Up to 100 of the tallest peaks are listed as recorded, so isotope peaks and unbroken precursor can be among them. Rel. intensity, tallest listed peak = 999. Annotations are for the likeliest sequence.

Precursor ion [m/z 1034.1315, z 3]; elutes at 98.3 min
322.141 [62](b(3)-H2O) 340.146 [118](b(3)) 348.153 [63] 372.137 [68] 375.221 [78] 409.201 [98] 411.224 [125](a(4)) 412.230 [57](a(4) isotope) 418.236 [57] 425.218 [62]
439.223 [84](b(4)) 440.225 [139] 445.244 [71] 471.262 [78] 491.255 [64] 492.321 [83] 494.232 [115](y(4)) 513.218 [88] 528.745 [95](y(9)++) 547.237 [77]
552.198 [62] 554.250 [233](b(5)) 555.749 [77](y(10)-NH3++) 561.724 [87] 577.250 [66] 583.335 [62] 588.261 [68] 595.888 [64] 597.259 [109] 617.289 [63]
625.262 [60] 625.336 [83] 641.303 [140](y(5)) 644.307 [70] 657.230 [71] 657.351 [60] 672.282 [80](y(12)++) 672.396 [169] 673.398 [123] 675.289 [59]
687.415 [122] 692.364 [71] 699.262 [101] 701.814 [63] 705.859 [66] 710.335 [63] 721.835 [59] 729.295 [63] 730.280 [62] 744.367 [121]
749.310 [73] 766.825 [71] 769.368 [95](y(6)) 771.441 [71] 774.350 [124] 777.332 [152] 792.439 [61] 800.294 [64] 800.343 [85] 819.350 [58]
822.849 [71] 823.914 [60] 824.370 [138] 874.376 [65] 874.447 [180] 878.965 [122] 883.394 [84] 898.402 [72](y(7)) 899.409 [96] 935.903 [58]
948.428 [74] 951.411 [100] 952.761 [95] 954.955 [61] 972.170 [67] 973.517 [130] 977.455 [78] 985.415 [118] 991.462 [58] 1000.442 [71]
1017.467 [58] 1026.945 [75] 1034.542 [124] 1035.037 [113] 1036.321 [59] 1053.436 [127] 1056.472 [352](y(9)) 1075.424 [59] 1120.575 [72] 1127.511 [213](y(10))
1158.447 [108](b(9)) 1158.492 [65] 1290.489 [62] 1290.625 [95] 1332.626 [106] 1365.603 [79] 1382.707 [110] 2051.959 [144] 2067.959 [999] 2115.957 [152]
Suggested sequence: [Gln->pyro-Glu]-QVEVDC[Propionamide]QQC[Propionamide]MLEILDTAGTEQFTAM[Oxidation]R - 90%
Molecular formula: C128H206N34O47S4 | Theoretical neutral mass: 3099.3657 Da | Bonds covered: 11 of 25 | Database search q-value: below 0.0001 | Taxon: Homo sapiens | Observed mass: 3099.373 Da

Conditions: Sample organism: Homo sapiens. Sample conditions: material: cerebral cortex; clinical group: chronic traumatic encephalopathy; extract: sarkosyl-insoluble fraction. Cleaved with trypsin. Acquired on timsTOF Pro.